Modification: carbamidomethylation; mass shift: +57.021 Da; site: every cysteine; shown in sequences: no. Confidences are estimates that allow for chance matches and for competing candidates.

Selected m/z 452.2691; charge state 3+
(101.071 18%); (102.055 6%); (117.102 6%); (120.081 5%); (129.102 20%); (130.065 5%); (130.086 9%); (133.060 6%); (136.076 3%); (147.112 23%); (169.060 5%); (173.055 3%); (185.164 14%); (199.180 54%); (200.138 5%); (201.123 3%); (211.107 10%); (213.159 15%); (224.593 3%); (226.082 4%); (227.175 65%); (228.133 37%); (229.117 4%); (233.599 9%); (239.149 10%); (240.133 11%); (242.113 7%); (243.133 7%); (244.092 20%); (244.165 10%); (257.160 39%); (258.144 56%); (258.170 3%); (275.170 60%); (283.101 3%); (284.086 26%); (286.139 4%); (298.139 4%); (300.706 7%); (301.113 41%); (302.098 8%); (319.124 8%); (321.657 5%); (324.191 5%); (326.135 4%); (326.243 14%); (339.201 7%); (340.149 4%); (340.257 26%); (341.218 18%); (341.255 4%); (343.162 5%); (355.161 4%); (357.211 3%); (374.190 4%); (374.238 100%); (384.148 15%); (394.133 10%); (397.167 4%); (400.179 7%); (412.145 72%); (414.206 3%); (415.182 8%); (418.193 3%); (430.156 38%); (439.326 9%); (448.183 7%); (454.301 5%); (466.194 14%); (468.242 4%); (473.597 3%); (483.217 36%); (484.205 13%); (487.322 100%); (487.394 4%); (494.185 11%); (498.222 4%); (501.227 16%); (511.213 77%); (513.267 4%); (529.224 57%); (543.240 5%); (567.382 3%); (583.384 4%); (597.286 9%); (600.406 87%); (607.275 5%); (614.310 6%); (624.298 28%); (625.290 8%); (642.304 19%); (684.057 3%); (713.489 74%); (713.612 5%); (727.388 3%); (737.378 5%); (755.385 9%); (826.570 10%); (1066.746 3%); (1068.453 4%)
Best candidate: EGDQVLLLIVQK
How sure: very strong
PTMs: none
Monoisotopic mass: 1353.7868 Da
Error: -1.0 ppm
Bonds covered: 9 of 11
Taxon: Marchantia polymorpha
Neutral mass: 1353.785 Da
Residues whose order the peaks leave open: E1-D3
Assigned peaks:
- 374.238: y(3)
- 487.322: y(4)
- 600.406: y(5)
- 511.213: b(5)-H2O
- 713.489: y(6)
- 412.145: b(4)-H2O
- 227.175: internal-LL
- 275.170: y(2)
- 529.224: b(5)
- 258.144: y(2)-NH3
- 199.180: internal-LL-CO
- 301.113: internal-GDQ
- 257.160: y(2)-H2O
- 430.156: b(4)
- 228.133: internal-QV
- 624.298: b(6)-H2O
- 284.086: b(3)-H2O
- 340.257: internal-LLL
- 147.112: y(1)
- 129.102: y(1)-H2O
- 244.092: internal-DQ
- 642.304: b(6)
- 341.218: internal-QVL
- 101.071: Imm-Q
- 501.227: a(5)
- 213.159: internal-VL
- 185.164: internal-VL-CO
- 326.243: internal-VLL
- 826.570: y(7)
- 244.165: y(4) 2+
- 755.385: b(7)
- 130.086: y(1)-NH3
- 439.326: internal-VLLL
- 302.098: b(3)
- 400.179: internal-GDQV
- 300.706: y(5) 2+
- 614.310: a(6)
- 102.055: a(1)
- 737.378: b(7)-H2O
- 343.162: internal-DQV
- 454.301: internal-QVLL
- 169.060: b(2)-H2O
- 200.138: internal-QV-CO
- 583.384: y(5)-NH3
- 357.211: y(3)-NH3
- 173.055: internal-GD

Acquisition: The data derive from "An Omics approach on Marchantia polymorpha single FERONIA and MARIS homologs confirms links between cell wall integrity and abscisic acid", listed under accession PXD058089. The sample derives from Marchantia polymorpha. For digestion, trypsin was used. How were the spectra acquired? On Q Exactive Plus, using HCD.